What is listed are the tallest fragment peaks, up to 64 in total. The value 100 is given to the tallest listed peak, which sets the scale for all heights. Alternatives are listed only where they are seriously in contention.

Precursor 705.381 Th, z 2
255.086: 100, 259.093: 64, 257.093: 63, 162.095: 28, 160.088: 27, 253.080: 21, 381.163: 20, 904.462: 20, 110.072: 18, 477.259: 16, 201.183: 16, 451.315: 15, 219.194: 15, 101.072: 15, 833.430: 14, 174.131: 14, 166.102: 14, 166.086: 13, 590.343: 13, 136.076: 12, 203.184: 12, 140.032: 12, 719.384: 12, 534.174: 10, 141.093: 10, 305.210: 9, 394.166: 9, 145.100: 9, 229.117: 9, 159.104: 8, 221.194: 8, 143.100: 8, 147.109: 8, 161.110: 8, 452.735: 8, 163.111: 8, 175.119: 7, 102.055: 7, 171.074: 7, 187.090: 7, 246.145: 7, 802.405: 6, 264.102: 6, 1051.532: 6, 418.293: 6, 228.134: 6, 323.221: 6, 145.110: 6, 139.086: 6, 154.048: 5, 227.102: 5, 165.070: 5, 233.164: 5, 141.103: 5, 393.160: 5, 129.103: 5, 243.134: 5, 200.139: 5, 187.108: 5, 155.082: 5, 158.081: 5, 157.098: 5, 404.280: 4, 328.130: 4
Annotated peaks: y2 246.145, b2 477.259, b3 590.343, b4 719.384, b5 833.430, b6 904.462, b7 1051.532, y2-H2O 228.134, y2-NH3 229.117, y7-H2O 802.405, imm(E) 102.055, whole tag 305.210
Assignment: [iTRAQ8plex]-GDLENAFLNL
Estimated confidence: 0.90
Calculated mass: 1408.7505 Da
Bonds covered: 7 of 9
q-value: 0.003
Neutral mass: 1408.747 Da
Order taken from the database: G1-D2, N9-L10

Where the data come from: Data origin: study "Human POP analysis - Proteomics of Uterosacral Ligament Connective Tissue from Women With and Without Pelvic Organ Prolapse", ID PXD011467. Sampled organism(s): Homo sapiens. The sample: material: uterosacral ligament connective tissue. Proteolysis was carried out with trypsin. Spectrometer: Q Exactive.